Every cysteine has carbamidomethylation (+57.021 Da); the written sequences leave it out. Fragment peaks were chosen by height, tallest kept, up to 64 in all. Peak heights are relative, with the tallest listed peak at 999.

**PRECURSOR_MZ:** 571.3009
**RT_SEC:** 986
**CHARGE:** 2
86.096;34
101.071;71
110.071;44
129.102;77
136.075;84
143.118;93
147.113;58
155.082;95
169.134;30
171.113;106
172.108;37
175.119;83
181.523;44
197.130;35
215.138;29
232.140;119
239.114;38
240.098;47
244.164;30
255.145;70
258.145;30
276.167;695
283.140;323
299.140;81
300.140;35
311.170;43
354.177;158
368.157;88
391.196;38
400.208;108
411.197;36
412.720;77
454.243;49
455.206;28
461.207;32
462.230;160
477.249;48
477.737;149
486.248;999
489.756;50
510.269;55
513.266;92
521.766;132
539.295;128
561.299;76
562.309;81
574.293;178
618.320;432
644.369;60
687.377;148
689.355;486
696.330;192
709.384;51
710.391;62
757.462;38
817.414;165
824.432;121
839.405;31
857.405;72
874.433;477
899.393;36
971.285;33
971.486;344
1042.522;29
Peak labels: 101.07 imm Q; 143.12 a2; 155.08 int(PG); 171.11 b2; 175.12 y1; 276.17 y2; 283.14 int(PGQ); 354.18 int(APGQ); 391.20 y3; 400.21 y8-H2O^2; 411.20 int(PGQAG); 462.23 y4; 477.25 y10-H2O^2; 477.74 y10-NH3^2; 486.25 y10^2; 510.27 int(PGQAGV); 521.77 y11^2; 561.30 y5; 618.32 y6; 689.36 y7; 817.41 y8; 857.41 y9-NH3; 874.43 y9; 971.49 y10; 1042.52 y11
Proposed sequence: VAPGQAGVADTR
Chance of being right: 0.99
Elemental formula: C47H80N16O17; Calculated mass: 1140.5887 Da; Mass error: -1.3 ppm; Protein's organism: Toxoplasma gondii; Precursor neutral mass: 1140.587 Da; Order not fixed by the main ion series: none

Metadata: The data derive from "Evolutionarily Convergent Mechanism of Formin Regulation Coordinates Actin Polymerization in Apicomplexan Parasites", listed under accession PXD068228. The sample was taken from Toxoplasma gondii ME49. Conditions of this sample: strain: ME49; extract: in-gel tryptic digest. The protein sample was treated with trypsin for digestion. For these measurements the instrument was Orbitrap Eclipse.